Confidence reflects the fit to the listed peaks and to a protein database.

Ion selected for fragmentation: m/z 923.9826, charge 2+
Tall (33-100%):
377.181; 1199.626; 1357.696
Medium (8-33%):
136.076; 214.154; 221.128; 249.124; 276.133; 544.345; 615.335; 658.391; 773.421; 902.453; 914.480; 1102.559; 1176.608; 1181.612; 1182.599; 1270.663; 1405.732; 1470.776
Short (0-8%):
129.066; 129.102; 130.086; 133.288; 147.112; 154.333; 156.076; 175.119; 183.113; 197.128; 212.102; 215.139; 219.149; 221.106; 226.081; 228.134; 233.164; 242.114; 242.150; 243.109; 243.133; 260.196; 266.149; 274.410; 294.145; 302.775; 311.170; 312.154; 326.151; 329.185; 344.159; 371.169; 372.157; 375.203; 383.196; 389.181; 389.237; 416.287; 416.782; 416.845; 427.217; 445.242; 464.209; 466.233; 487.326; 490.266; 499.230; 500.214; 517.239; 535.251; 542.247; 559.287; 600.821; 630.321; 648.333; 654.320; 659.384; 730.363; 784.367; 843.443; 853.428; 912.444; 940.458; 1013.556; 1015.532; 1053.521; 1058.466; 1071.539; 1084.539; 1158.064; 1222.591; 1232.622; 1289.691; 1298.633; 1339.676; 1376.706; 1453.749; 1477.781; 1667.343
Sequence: TFQISAPSLEDNGAGVLK
Posterior probability: 99%
Mods: none
Error: +1.8 ppm
Backbone bonds with an ion: 14 of 17
Source protein: Muscle-specific protein 300 kDa (Msp300, M9MRD1)
Residues: 9340-9357
Precursor neutral mass: 1845.951 Da
Annotation:
  129.066 internal GA
  129.102 y1-H2O
  130.086 y1-NH3
  147.112 y1
  214.154 internal QI-CO
  215.139 internal LE-CO
  221.128 a2
  228.134 internal AGV
  242.150 internal QI
  243.109 internal NGA
  243.133 internal LE
  249.124 b2
  260.196 y2
  276.133 internal FQ
  377.181 b3
  416.287 y4
  427.217 internal PSLE
  487.326 y5
  490.266 b4
  542.247 internal PSLED
  544.345 y6
  559.287 b5-H2O
  630.321 b6-H2O
  648.333 b6
  658.391 y7
  773.421 y8
  902.453 y9
  1015.532 y10
  1181.612 y12-H2O
  1182.599 y12-NH3
  1199.626 y12
  1270.663 y13
  1339.676 y14-H2O
  1357.696 y14
  1453.749 y15-NH3
  1470.776 y15

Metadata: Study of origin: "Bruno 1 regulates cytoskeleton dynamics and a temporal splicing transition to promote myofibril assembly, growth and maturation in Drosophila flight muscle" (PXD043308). The sample originates from Drosophila melanogaster. Experimental condition: material: flight muscle. Digest: trypsin. Which instrument and fragmentation? Q Exactive HF and HCD.